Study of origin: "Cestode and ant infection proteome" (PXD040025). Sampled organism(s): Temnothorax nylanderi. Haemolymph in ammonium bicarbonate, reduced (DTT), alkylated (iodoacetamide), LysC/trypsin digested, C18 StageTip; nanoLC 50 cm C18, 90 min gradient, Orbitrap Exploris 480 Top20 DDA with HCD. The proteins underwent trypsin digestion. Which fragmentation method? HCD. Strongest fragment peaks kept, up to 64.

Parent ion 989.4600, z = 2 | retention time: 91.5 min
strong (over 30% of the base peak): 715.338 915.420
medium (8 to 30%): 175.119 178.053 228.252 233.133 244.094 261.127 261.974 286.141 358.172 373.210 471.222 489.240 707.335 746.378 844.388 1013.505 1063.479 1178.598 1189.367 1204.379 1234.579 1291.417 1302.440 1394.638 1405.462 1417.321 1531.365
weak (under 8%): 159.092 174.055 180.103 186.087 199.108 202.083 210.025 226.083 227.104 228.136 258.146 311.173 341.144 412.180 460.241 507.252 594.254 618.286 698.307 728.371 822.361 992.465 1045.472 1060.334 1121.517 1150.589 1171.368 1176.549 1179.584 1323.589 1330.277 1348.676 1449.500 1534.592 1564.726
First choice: [Carbamidomethyl]-VEQGLC[Carbamidomethyl]LEAVDIC[Carbamidomethyl]C[Carbamidomethyl]VR
Probability correct: 65%
Could also be: VE[Carbamidomethyl]QGLC[Carbamidomethyl]LEAVDIC[Carbamidomethyl]C[Carbamidomethyl]VR (10%)
Marked peaks (best match): 175.119: y1 | 258.146: a2 | 286.141: b2 | 471.222: b4 | 594.254: y4 | 707.335: y5 | 822.361: y6 | 992.465: y8 | 1121.517: y9 | 1234.579: y10 | 1394.638: y11 | 1564.726: y13